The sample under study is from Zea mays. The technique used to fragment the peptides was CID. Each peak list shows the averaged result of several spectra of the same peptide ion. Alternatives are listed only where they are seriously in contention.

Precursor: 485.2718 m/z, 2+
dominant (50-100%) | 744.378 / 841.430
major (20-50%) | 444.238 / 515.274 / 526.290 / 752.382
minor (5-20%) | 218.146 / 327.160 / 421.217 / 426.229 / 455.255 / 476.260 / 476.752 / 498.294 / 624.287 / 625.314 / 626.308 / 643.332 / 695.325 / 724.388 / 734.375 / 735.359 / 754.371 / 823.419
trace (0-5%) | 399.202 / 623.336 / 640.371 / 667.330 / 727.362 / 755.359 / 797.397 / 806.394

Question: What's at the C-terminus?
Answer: Lysine, i.e. K.

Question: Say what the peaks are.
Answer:
841.430 → y8
744.378 → y7
444.238 → y4
752.382 → b7
515.274 → y5
526.290 → b5
643.332 → y6
823.419 → b8
421.217 → y8++
476.752 → prec-NH3++
476.260 → prec-H2O++
735.359 → b7-NH3
626.308 → y6-NH3
624.287 → int(PTQAPE)
218.146 → y2
426.229 → y4-H2O
734.375 → b7-H2O
455.255 → b4
625.314 → y6-H2O
327.160 → int(PTQ)
724.388 → a7
498.294 → a5
623.336 → b6
806.394 → b8-NH3

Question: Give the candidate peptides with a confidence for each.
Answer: KPTQAPEAK
Reliability: very strong, 99%

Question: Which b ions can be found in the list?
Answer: b4, b5, b6, b7 and b8.